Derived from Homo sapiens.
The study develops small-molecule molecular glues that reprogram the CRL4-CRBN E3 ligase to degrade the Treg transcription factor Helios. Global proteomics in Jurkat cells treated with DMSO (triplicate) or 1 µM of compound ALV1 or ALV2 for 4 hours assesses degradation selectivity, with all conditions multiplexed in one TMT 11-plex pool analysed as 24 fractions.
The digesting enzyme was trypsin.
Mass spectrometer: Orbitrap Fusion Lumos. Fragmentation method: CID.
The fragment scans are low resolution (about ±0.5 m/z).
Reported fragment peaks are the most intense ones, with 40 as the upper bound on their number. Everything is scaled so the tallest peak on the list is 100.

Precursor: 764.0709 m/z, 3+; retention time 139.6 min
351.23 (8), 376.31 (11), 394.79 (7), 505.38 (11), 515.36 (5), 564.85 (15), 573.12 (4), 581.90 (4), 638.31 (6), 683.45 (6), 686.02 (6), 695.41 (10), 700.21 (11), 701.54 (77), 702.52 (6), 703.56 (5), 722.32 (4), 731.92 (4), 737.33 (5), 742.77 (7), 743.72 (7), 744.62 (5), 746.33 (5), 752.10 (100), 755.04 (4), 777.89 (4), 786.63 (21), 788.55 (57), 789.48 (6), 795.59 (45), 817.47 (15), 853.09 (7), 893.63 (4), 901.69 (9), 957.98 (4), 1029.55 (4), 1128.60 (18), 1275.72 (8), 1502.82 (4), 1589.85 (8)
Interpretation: [TMT6plex]-TDAGENPDVFNLSPVEK[TMT6plex] [secure, 99%]
Modified residues: a TMT 6/10/11-plex tag on the N-terminus and a TMT 6/10/11-plex tag on K17 | Molecular formula: C95[13C]8H162N22[15N]2O34 | Calculated monoisotopic mass: 2289.1894 Da | Intensity explained: 85% | Backbone bonds with an ion: 9 of 16 | Protein's organism: Homo sapiens | Precursor neutral mass: 2289.191 Da
Fragment annotation: 376.31 -> y1 | 505.38 -> y2 | 701.54 -> y4 | 351.23 -> y4++ | 788.55 -> y5 | 394.79 -> y5++ | 901.69 -> y6 | 581.90 -> y8++ | 817.47 -> b6 | 1029.55 -> b8 | 515.36 -> b8++ | 1128.60 -> b9 | 564.85 -> b9++ | 1275.72 -> b10 | 638.31 -> b10++ | 695.41 -> b11++ | 1502.82 -> b12 | 752.10 -> b12++ | 1589.85 -> b13 | 795.59 -> b13++ | 893.63 -> b15++ | 957.98 -> b16++ | 683.45 -> y4-H2O | 573.12 -> y8-H2O++ | 786.63 -> b13-H2O++ | 702.52 -> y4 M+1